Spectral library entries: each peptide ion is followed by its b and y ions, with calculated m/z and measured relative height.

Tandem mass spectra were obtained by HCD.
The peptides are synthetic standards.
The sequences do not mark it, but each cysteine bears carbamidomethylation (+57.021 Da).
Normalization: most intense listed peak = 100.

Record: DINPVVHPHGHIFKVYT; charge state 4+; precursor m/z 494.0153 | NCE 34
120.066	20	y1
229.118	100	b2
283.129	21	y2
343.161	5	b3
382.197	1	y3
385.726	1	y6(2+)
400.217	4	y10(3+)
445.903	3	y11(3+)
454.255	4	y7(2+)
478.926	3	y12(3+)
482.766	5	y8(2+)
510.292	4	y4
511.949	2	y13(3+)
531.288	4	b14(3+)
544.300	41	y14(3+)
551.296	5	y9(2+)
582.314	6	y15(3+)
599.822	22	y10(2+)
657.361	6	y5
668.352	9	y11(2+)
717.886	14	y12(2+)
767.420	6	y13(2+)
770.445	2	y6
907.504	1	y7
964.525	1	y8
1101.584	1	y9
1198.637	4	y10

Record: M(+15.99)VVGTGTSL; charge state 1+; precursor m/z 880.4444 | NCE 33
132.102	1	y1
219.134	10	y2
247.111	90	b2
320.182	7	y3
346.180	100	b3
403.201	7	b4
478.251	8	y5
504.249	10	b5
535.272	16	y6
561.270	5	b6
634.341	16	y7
662.318	3	b7
749.350	2	b8

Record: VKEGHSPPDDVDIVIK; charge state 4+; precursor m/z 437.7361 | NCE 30
147.113	51	y1
228.171	7	b2
236.678	4	y4(2+)
260.197	46	y2
278.149	2	b8(3+)
359.265	39	y3
368.193	10	b7(2+)
472.349	23	y4
474.233	20	b9(2+)
531.746	100	b10(2+)
551.294	9	b5
555.806	3	y10(2+)
581.280	9	b11(2+)
587.376	72	y5
599.322	10	y11(2+)
638.326	16	b6
638.794	13	b12(2+)
735.378	3	b7
1062.485	4	b10

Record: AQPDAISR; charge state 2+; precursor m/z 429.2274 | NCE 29
175.119	18	y1
200.103	22	b2
262.151	5	y2
329.680	31	y6(2+)
446.272	19	y4
561.299	9	y5
658.352	100	y6

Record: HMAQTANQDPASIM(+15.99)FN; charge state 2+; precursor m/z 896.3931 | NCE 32
133.061	6	y1
269.107	17	b2
280.129	23	y2
340.144	8	b3
427.165	40	y3
441.698	1	b8(2+)
468.202	18	b4
499.211	6	b9(2+)
540.249	5	y4
547.738	13	b10(2+)
569.250	10	b5
583.256	6	b11(2+)
626.772	5	b12(2+)
627.281	4	y5
640.287	23	b6
683.314	1	b13(2+)
698.318	1	y6
754.330	14	b7
756.832	2	b14(2+)
795.371	18	y7
882.389	22	b8
910.398	1	y8
997.416	100	b9
1094.468	3	b10
1165.505	26	b11
1252.537	16	b12
1365.622	14	b13
1512.657	4	b14

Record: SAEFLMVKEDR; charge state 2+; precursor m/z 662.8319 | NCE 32
159.076	68	b2
175.119	41	y1
288.119	95	b3
290.146	33	y2
323.680	2	y5(2+)
389.200	10	y6(2+)
419.188	19	y3
435.187	32	b4
445.742	18	y7(2+)
519.276	31	y8(2+)
547.283	50	y4
548.271	26	b5
583.797	24	y9(2+)
619.316	9	y10(2+)
646.352	62	y5
679.312	5	b6
777.392	100	y6
890.476	53	y7
1035.518	2	b9
1037.545	30	y8
1150.545	3	b10
1166.587	12	y9
1237.625	1	y10

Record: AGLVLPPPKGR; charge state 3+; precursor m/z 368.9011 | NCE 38
129.066	8	b2
175.119	16	y1
229.148	14	y4(2+)
232.140	6	y2
242.150	10	b3
277.674	82	y5(2+)
326.200	43	y6(2+)
341.218	1	b4
360.235	8	y3
382.742	1	y7(2+)
454.302	1	b5
457.288	79	y4
554.341	100	y5
651.394	82	y6
764.478	8	y7
863.546	1	y8

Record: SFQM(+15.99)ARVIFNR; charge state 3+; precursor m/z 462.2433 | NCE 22
175.119	1	y1
235.108	11	b2
275.161	1	y4(2+)
363.166	1	b3
369.174	2	b6(2+)
402.746	2	y6(2+)
418.708	1	b7(2+)
436.230	5	y3
438.264	5	y7(2+)
475.250	1	b8(2+)
510.202	1	b4
511.782	14	y8(2+)
549.314	2	y4
575.811	100	y9(2+)
648.383	1	y5
649.345	5	y10(2+)
836.408	1	b7

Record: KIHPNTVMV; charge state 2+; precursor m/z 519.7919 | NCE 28
118.086	22	y1
242.186	4	b2
249.127	76	y2
346.198	13	b6(2+)
379.245	50	b3
395.732	70	b7(2+)
461.252	65	b8(2+)
590.341	3	b5
660.339	31	y6
691.389	15	b6
790.457	100	b7
797.397	5	y7
921.497	28	b8

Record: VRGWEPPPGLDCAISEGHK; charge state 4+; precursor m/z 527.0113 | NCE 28
147.113	6	y1
284.172	1	y2
314.664	8	b5(2+)
341.193	3	y3
363.190	29	b6(2+)
411.716	8	b7(2+)
428.540	2	y12(3+)
451.213	1	y8(2+)
460.243	2	b8(2+)
460.891	7	y13(3+)
470.236	2	y4
493.242	23	y14(3+)
499.278	16	b4
508.727	2	y9(2+)
557.268	15	y5
565.269	2	y10(2+)
593.780	5	y11(2+)
628.320	69	b5
642.306	100	y12(2+)
670.352	7	y6
690.832	46	y13(2+)
725.373	14	b6
739.359	18	y14(2+)
741.389	5	y7
901.420	5	y8
1016.447	2	y9
1186.552	2	y11

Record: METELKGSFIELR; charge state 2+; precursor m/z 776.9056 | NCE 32
175.119	12	y1
261.090	25	b2
288.203	27	y2
362.138	15	b3
417.246	4	y3
475.277	11	y8(2+)
491.181	16	b4
530.330	3	y4
531.819	7	y9(2+)
596.340	3	y10(2+)
604.265	5	b5
646.864	19	y11(2+)
677.398	6	y5
711.385	5	y12(2+)
764.430	11	y6
789.381	3	b7
821.452	100	y7
949.547	63	y8
1062.631	27	y9
1191.673	10	y10
1292.721	12	y11

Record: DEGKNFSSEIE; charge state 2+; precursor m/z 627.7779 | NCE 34
148.060	100	y1
245.077	28	b2
261.145	67	y2
302.098	4	b3
346.156	1	b6(2+)
389.672	3	b7(2+)
430.193	6	b4
433.188	2	b8(2+)
477.232	1	y8(2+)
497.709	1	b9(2+)
544.236	10	b5
691.305	11	b6
711.320	1	y6
778.337	8	b7
865.369	7	b8
953.457	1	y8
994.411	25	b9
1010.479	5	y9